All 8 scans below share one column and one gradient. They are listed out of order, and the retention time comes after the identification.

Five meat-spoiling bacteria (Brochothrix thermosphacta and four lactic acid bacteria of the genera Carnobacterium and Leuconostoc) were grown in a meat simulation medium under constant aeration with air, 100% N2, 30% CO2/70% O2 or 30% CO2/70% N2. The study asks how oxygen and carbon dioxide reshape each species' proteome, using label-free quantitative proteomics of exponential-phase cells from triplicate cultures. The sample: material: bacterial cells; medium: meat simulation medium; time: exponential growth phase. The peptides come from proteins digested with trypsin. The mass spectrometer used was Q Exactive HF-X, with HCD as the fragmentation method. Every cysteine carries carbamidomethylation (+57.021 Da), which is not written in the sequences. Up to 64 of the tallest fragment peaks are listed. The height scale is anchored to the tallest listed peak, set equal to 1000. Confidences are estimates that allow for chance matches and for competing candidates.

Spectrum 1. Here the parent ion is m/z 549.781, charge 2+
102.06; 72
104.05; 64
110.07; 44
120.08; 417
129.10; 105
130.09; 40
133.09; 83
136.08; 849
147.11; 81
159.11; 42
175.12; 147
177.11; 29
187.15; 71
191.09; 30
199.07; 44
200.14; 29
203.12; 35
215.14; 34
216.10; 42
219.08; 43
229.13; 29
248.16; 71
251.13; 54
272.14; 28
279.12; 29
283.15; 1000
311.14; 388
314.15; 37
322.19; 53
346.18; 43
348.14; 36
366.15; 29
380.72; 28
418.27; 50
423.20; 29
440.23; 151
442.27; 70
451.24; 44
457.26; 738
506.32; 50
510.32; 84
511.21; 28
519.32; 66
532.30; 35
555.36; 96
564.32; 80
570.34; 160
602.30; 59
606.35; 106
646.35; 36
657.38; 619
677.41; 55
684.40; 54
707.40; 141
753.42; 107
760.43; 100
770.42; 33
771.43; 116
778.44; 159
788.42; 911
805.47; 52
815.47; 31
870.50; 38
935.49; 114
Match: YFMSLPANR [firm, 99%]
Ions assigned:
104.05: imm. M
120.08: imm. F
136.08: imm. Y
175.12: y1+
191.09: MS-CO internal
219.08: MS internal
229.13: y4++
251.13: FM-CO internal
272.14: y2-NH3+
279.12: FM internal
283.15: a2+
311.14: b2+
348.14: FMS-H2O internal
366.15: FMS internal
440.23: y4-NH3+
457.26: y4+
511.21: b4-H2O+
570.34: y5+
657.38: y6+
788.42: y7+
935.49: y8+
RT: 45.3 min

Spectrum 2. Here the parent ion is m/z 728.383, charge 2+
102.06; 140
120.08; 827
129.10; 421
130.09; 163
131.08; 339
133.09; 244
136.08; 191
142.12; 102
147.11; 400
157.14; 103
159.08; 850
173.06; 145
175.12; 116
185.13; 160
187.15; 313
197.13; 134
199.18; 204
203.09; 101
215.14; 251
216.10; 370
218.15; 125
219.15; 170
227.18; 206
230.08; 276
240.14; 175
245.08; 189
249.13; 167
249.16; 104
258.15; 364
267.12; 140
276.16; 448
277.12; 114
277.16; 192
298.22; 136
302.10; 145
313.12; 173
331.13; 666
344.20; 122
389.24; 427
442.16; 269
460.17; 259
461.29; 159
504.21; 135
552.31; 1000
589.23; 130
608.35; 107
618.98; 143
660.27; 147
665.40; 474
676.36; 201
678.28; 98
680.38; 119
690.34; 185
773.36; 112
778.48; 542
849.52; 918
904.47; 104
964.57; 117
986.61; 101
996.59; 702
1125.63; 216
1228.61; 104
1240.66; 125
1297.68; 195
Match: TGGDEFALIYIEK [firm, 99%]
Ions assigned:
102.06: imm. E
120.08: imm. F
129.10: y1-H2O+
130.09: y1-NH3+
131.08: a2+
136.08: imm. Y
147.11: y1+
157.14: AL-CO internal
159.08: b2+
173.06: GD internal
185.13: AL internal
199.18: LI-CO internal
216.10: b3+
227.18: LI internal
230.08: GGD internal
245.08: DE internal
249.13: EF-CO internal
249.16: IY-CO internal
258.15: y2-H2O+
276.16: y2+
277.12: EF internal
277.16: IY internal
298.22: ALI internal
302.10: GDE internal
313.12: b4-H2O+
331.13: b4+
389.24: y3+
442.16: b5-H2O+
460.17: b5+
552.31: y4+
589.23: b6-H2O+
660.27: b7-H2O+
665.40: y5+
678.28: b7+
773.36: b8-H2O+
778.48: y6+
849.52: y7+
996.59: y8+
1125.63: y9+
1240.66: y10+
1297.68: y11+
RT: 55.9 min

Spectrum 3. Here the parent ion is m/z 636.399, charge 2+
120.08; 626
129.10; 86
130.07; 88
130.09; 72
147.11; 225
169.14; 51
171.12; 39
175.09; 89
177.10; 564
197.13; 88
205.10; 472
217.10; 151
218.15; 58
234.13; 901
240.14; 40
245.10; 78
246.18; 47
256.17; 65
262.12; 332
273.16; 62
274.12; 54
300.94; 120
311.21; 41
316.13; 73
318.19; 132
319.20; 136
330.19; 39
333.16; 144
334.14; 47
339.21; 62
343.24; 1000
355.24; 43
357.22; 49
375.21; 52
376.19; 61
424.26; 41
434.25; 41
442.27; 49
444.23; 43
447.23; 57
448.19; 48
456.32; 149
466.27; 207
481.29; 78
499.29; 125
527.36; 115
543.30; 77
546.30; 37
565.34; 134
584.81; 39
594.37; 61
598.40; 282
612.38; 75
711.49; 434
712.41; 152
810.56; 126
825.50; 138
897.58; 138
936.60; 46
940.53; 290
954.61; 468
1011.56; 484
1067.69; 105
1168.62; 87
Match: GFLGSVIAAIPVK [firm, 99%]
Ions assigned:
120.08: imm. F
129.10: y1-H2O+
130.09: y1-NH3+
147.11: y1+
169.14: PV-CO internal
171.12: LG internal
177.10: a2+
197.13: PV internal
205.10: b2+
246.18: y2+
256.17: IAA internal
318.19: b3+
343.24: y3+
355.24: VIAA internal
357.22: LGSV internal
375.21: b4+
444.23: b5-H2O+
456.32: y4+
527.36: y5+
543.30: b6-H2O+
598.40: y6+
711.49: y7+
810.56: y8+
897.58: y9+
936.60: y10-H2O+
954.61: y10+
1067.69: y11+
RT: 62.3 min

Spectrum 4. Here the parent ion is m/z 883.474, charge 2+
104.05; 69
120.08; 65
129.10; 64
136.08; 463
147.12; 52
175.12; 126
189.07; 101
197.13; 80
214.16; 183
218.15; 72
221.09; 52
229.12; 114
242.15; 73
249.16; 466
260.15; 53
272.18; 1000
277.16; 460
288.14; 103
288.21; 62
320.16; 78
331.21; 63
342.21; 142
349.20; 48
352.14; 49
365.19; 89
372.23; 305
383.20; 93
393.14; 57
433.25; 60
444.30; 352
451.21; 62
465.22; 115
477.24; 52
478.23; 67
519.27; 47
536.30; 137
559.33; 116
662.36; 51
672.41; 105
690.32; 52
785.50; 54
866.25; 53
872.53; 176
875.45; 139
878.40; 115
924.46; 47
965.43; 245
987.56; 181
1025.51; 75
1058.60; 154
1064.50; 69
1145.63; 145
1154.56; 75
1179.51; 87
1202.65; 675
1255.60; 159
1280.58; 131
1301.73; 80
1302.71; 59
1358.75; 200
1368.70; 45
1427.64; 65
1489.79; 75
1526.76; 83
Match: YLMGVGSADSLIDGVIR [firm, 99%]
Ions assigned:
104.05: imm. M
136.08: imm. Y
175.12: y1+
189.07: MG internal
229.12: ID internal
249.16: a2+
277.16: b2+
288.14: MGV internal
288.21: y2+
342.21: LID internal
444.30: y4+
465.22: b4+
559.33: y5+
672.41: y6+
785.50: y7+
872.53: y8+
987.56: y9+
1058.60: y10+
1145.63: y11+
1202.65: y12+
1301.73: y13+
1358.75: y14+
1489.79: y15+
RT: 61.0 min

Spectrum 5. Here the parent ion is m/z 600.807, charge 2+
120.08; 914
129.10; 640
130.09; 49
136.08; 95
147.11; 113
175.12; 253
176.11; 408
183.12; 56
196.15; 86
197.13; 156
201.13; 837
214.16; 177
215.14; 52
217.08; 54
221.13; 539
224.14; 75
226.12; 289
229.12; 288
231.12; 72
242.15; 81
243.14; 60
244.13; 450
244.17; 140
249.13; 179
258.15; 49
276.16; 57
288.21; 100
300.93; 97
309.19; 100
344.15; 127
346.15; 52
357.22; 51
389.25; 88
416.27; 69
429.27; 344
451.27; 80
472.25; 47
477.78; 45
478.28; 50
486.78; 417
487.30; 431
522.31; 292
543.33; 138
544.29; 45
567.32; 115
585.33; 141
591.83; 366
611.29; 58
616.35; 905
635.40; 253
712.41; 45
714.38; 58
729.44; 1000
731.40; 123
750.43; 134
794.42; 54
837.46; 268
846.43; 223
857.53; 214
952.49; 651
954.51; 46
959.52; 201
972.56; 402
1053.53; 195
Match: FTDSDIAYLR [firm, 99%]
Ions assigned:
120.08: imm. F
136.08: imm. Y
175.12: y1+
221.13: a2+
231.12: b2-H2O+
249.13: b2+
288.21: y2+
346.15: b3-H2O+
451.27: y3+
522.31: y4+
635.40: y5+
750.43: y6+
837.46: y7+
952.49: y8+
1053.53: y9+
Probably co-isolated: QLLDDVQLEK (2+), giving y1+ 147.11, b2+ 242.15, y2+ 276.16, y3+ 389.25, y6+ 731.40, y7+ 846.43, y8+ 959.52
RT: 46.4 min

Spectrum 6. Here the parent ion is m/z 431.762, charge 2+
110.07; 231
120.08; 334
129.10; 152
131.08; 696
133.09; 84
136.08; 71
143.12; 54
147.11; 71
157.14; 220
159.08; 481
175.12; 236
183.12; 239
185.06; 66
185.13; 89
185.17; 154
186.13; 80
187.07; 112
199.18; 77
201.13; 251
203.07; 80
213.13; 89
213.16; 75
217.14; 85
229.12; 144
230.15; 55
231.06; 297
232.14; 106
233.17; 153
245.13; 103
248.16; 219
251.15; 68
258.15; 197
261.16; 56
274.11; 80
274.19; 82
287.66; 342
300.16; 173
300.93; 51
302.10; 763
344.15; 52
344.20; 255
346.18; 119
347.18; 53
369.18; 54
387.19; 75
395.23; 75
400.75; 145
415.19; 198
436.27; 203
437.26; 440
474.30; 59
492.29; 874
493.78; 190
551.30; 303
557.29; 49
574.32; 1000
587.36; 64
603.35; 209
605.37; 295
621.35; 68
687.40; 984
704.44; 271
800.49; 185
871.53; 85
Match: SAVLPFTK [firm, 99%]
Ions assigned:
120.08: imm. F
129.10: y1-H2O+
131.08: a2+
147.11: y1+
159.08: b2+
230.15: a3+
248.16: y2+
258.15: b3+
346.18: PFT internal
395.23: y3+
492.29: y4+
587.36: y5-H2O+
605.37: y5+
704.44: y6+
RT: 44.2 min

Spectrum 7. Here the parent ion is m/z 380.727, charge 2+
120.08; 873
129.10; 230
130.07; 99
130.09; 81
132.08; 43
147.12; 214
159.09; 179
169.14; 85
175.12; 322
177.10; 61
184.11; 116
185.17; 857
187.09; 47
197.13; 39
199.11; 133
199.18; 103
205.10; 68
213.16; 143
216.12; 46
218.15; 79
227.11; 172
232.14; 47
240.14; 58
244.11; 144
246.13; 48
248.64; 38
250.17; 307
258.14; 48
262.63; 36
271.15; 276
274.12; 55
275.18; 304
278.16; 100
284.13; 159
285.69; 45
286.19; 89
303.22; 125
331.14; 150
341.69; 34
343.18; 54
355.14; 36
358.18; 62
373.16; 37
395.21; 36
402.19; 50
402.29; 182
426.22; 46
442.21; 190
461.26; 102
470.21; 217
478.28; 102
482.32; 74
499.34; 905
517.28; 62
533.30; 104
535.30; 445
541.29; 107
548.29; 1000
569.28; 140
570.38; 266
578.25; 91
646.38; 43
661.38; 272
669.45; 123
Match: VISWGAK [firm, 99%]
Ions assigned:
129.10: y1-H2O+
130.09: y1-NH3+
147.12: y1+
159.09: imm. W
185.17: a2+
213.16: b2+
218.15: y2+
275.18: y3+
331.14: SWG internal
461.26: y4+
548.29: y5+
661.38: y6+
RT: 36.3 min

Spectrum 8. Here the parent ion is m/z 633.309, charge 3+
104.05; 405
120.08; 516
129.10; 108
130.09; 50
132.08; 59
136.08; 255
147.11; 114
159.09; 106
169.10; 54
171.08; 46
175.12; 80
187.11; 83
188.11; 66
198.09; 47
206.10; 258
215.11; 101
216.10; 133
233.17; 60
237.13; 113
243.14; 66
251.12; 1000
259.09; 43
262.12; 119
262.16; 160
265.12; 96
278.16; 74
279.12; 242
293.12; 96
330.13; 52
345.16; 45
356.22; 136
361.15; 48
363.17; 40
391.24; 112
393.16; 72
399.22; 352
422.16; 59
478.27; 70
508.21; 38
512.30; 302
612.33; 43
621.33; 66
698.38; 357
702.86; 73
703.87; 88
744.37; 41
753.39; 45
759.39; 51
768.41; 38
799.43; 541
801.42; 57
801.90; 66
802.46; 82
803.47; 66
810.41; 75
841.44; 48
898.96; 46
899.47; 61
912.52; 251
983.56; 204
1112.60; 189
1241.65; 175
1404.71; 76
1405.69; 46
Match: MFNTYEEALTWIHSR [firm, 99%]
Ions assigned:
104.05: imm. M
120.08: imm. F
136.08: imm. Y
159.09: imm. W
175.12: y1+
188.11: NT-CO internal
198.09: NT-H2O internal
216.10: NT internal
237.13: TY-CO internal
251.12: a2+
262.12: FN internal
262.16: y2+
265.12: TY internal
279.12: b2+
293.12: YE internal
330.13: EEA internal
345.16: FNT-H2O internal
363.17: FNT internal
393.16: b3+
399.22: y3+
422.16: YEE internal
508.21: NTYE internal
512.30: y4+
612.33: y10-H2O++
621.33: y10++
698.38: y5+
702.86: y11++
753.39: y12++
799.43: y6+
801.90: y13-NH3++
810.41: y13++
912.52: y7+
983.56: y8+
1112.60: y9+
1241.65: y10+
1404.71: y11+
RT: 57.5 min